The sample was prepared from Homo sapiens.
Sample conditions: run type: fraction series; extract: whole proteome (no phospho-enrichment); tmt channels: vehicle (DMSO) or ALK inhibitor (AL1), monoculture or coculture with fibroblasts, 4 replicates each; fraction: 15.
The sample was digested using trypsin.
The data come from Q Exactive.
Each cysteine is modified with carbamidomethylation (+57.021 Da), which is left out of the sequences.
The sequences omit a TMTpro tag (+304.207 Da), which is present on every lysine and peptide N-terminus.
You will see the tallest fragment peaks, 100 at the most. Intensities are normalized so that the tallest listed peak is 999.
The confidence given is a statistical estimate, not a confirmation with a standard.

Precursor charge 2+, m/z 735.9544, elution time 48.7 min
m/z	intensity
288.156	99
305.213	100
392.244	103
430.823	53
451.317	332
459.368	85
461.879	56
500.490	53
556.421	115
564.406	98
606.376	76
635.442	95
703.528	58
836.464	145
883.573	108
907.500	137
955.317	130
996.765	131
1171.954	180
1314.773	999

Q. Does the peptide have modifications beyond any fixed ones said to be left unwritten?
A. No reportable modification.

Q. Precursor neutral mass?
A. 1469.894 Da, from (m/z − 1.00728) × 2.

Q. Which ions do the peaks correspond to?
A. 305.21 = cleaved tag | 392.24 = b1 | 451.32 = y1 | 564.41 = y2 | 606.38 = b3 | 635.44 = y3 | 836.46 = b5 | 907.50 = b6

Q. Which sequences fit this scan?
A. STIETALK
Assignment confidence: 98%

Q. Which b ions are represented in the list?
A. b1, b3, b5 and b6.

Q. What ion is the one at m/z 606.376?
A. m/z 606.376 = b3; the first 3 residues (STI), charge 1+.

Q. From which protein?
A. Translational activator of cytochrome c oxidase 1 (TACO1, Q9BSH4), residues 120 to 127.